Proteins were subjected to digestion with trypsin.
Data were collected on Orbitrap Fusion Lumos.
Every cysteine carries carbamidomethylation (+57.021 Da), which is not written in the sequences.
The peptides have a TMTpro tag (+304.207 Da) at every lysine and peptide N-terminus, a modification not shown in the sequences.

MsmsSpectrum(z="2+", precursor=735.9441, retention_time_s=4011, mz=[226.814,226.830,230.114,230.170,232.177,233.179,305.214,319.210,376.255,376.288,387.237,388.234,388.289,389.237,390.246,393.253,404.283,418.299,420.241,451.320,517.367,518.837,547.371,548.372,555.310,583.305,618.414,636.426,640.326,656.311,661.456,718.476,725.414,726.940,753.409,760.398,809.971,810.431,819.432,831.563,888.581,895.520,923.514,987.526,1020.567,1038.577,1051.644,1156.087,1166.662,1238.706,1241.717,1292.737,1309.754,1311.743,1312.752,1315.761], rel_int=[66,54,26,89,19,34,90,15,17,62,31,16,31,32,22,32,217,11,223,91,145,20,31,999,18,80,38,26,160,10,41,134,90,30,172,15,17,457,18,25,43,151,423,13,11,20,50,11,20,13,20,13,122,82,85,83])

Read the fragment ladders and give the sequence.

A neutral mass of 1469.874 Da follows from the precursor at m/z 735.9441 with charge 2+.

y ions, from the C-terminus, starting at water plus a proton (19.018):
y1 451.320: +432.302 = K(+304.21)
y2 548.372: +97.052 = P
y3 661.456: +113.084 = L/I
y4 718.476: +57.020 = G
y5 831.563: +113.087 = L/I
y6 888.581: +57.018 = G
y7 1051.644: +163.063 = Y
From the final y ion to the full peptide (MH+): 419.24 = D with the terminal +304.21

In the b series, reading runs from the N-terminus and begins at a proton (1.007):
b1 420.241: +419.234 = D with the terminal +304.21
b2 583.305: +163.064 = Y
b3 640.326: +57.021 = G
b4 753.409: +113.083 = L/I
b5 810.431: +57.022 = G
b6 923.514: +113.083 = L/I
b7 1020.567: +97.053 = P
End of the b ladder to MH+ - H2O: 432.30 = K(+304.21)

Matched peptide: DYGIGIPK. Calculated mass: 1469.874 Da. The steps do not tell L from I, so the letters chosen there are not shown by the ladders.

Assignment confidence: 0.99
Ions assigned:
y2 548.372
b5 810.431
b6 923.514
b1 420.241
b4 753.409
b3 640.326
a6 895.520
y4 718.476
y1 451.320
whole tag 305.214
a4 725.414
b2 583.305
y7 1051.644
y6 888.581
y3 661.456
parent-H2O²⁺ 726.940
y5 831.563
a2 555.310
b7 1020.567